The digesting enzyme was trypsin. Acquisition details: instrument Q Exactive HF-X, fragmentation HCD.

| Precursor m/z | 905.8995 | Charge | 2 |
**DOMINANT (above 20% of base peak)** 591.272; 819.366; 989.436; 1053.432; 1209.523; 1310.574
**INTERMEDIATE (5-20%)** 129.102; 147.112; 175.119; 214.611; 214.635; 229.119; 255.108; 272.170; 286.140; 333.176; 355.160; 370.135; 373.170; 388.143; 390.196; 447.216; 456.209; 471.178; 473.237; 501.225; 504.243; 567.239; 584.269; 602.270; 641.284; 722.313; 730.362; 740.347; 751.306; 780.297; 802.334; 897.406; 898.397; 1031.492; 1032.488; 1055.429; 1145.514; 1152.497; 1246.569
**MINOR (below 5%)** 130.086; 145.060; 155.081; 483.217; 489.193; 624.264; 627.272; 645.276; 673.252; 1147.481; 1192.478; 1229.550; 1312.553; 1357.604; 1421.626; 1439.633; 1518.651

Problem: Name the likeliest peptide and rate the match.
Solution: {"LDGSQTGVSM(ox)PMSGNGEK": "99%"}

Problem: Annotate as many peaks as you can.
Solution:
129.102: y1-H2O
130.086: y1-NH3
145.060: int GS
147.112: y1
229.119: b2
286.140: b3
333.176: y3
355.160: b4-H2O
373.170: b4
388.143: int DGSQ
447.216: y4
473.237: a5
483.217: b5-H2O
501.225: b5
504.243: y5
584.269: b6-H2O
591.272: y6
602.270: b6
641.284: b7-H2O
722.313: y7
740.347: b8-H2O
802.334: y8-NH3
819.366: y8
989.436: y10-CH4SO
1053.432: y10
1152.497: y11
1192.478: y12-NH3
1209.523: y12
1246.569: y13-CH4SO
1310.574: y13
1421.626: y14-NH3

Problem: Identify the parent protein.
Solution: Sal-like protein 4 (Sall4, Q8BX22), residues 1026 to 1043.